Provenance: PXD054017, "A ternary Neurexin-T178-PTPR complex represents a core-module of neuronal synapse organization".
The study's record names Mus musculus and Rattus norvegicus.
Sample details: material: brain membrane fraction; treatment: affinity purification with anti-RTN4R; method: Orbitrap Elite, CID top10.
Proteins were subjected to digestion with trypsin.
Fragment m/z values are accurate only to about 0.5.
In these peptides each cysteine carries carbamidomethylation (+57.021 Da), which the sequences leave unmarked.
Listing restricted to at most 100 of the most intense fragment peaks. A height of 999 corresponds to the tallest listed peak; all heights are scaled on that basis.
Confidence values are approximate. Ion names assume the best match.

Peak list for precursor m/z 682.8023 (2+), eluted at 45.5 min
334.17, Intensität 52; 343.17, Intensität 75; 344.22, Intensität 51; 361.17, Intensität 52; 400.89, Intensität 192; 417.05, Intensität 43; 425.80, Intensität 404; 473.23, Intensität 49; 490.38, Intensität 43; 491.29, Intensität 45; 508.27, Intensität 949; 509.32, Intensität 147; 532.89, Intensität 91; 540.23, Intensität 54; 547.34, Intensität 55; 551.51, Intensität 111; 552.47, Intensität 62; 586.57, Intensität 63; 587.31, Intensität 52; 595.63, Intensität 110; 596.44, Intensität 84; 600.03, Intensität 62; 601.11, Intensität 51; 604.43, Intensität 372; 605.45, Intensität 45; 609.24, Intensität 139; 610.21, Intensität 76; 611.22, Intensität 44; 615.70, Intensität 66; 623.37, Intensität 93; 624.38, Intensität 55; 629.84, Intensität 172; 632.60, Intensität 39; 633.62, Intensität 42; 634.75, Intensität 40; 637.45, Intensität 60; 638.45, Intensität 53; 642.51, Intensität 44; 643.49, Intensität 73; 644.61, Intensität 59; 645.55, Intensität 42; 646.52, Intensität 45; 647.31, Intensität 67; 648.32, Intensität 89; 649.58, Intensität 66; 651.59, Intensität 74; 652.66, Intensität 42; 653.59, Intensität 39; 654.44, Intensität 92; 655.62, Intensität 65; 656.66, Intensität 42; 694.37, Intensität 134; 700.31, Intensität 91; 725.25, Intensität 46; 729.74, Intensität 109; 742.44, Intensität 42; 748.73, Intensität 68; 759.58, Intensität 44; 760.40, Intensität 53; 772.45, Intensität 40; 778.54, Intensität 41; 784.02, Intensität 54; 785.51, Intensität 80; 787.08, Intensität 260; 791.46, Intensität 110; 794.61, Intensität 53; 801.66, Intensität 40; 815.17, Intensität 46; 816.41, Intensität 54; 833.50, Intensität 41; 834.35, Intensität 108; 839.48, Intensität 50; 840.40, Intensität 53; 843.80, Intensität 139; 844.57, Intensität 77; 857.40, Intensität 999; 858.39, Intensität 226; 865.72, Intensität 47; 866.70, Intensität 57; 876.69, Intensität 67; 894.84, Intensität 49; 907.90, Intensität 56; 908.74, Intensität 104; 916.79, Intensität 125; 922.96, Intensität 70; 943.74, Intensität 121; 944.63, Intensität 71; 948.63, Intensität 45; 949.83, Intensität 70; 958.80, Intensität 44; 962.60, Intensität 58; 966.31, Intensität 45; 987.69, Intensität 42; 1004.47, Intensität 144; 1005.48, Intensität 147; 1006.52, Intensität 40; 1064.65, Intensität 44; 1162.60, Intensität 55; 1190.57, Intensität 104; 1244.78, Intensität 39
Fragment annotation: 361.17 y2+ | 508.27 y3+ | 623.37 y4+ | 694.37 y5+ | 425.80 y6++ | 604.43 y10++ | 343.17 b3+ | 742.44 b7+ | 857.40 b8+ | 1004.47 b9+ | 1190.57 b10+ | 491.29 y3-NH3+ | 833.50 y6-NH3+ | 1005.48 y8-NH3+ | 840.40 b8-NH3+ | 509.32 y3+ isotope | 858.39 b8+ isotope | 1006.52 y8-NH3+ isotope
Ranking:
#1 (fo)-ENAGDRADFWR | 85%
Formula: C58H81N19O20
Theoretical neutral mass: 1363.5905 Da
Mass error: -0.4 ppm
Intensity explained: 42%
Residues whose order the peaks leave open: N2-A3, G4-D5